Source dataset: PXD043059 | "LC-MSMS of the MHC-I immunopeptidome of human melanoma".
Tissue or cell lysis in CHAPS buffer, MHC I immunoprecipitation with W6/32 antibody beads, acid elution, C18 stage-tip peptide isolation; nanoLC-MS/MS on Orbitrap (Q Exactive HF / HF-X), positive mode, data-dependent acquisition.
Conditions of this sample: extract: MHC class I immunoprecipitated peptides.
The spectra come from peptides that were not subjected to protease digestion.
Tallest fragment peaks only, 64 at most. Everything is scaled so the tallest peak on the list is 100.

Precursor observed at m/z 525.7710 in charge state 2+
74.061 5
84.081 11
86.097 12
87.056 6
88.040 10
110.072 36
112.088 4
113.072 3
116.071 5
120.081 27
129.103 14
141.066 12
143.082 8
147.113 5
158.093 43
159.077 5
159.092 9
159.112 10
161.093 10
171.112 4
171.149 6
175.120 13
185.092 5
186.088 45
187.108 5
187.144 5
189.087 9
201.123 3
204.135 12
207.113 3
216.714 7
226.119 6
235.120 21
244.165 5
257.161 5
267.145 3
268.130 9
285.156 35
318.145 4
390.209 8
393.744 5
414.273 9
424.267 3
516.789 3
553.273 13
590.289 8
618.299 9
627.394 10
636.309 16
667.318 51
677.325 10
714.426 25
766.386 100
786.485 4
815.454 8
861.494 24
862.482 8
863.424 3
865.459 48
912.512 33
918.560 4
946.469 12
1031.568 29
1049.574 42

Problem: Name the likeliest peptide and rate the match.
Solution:
  NAVVNYTNR [0.99]

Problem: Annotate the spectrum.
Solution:
74.061,imm. T
87.056,a1
112.088,imm. R-NH3
158.093,a2
171.112,internal AV
175.120,y1
186.088,b2
257.161,a3
267.145,b3-H2O
268.130,b3-NH3
285.156,b3
390.209,y3
553.273,y4
667.318,y5
766.386,y6
865.459,y7

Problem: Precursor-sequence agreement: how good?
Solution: A theoretical m/z of 525.7700 puts the error at +1.9 ppm.

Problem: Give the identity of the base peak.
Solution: m/z 766.386, ion y6, the last 6 residues (VNYTNR), charge 1+.

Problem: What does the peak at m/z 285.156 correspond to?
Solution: Ion: b3. m/z: 285.156. Corresponds to the first 3 residues (NAV), charge 1+.

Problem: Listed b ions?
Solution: b2 and b3.